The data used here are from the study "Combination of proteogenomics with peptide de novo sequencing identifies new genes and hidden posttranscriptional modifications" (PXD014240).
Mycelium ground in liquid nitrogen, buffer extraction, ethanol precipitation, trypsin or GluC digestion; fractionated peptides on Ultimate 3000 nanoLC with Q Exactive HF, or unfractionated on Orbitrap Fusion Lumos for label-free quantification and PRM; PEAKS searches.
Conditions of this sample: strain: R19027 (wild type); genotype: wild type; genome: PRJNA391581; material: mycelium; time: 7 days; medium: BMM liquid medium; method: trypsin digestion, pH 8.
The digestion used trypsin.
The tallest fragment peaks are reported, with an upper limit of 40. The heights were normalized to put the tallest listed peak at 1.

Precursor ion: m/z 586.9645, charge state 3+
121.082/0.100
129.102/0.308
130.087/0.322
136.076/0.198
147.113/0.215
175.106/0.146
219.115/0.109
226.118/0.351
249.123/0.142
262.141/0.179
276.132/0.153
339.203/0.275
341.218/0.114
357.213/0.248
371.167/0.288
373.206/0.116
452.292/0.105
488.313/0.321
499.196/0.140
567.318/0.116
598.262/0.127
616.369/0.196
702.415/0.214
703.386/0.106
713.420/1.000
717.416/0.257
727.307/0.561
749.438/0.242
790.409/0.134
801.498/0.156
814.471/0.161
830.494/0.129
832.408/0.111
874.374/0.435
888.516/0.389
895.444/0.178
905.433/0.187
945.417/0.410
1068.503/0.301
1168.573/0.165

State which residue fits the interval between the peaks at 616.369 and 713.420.
Taking the difference yields 97.051, in agreement with proline (P), residue mass 97.053.

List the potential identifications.
M(+15.99)VDHVEFATPQIIDK
P(correct): 99%

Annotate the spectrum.
y1 +K	147.11
y2 +D	262.14
y4 +II	488.31
y5 +Q	616.37
y6 +P	713.42
y6++	357.21
y7 +T	814.47
b4	499.20
b5 +V	598.26
b6 +E	727.31
b7 +F	874.37
b8 +A	945.42
y1-H2O	129.10
y1-NH3	130.09
a2	219.12
internal PQ	226.12
internal PQI	339.20
internal PQIID	567.32

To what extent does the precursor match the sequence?
m/z (calc) = 586.9626; error = +3.3 ppm.

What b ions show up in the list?
b4, b5, b6, b7 and b8.

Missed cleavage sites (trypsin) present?
The peptide contains none.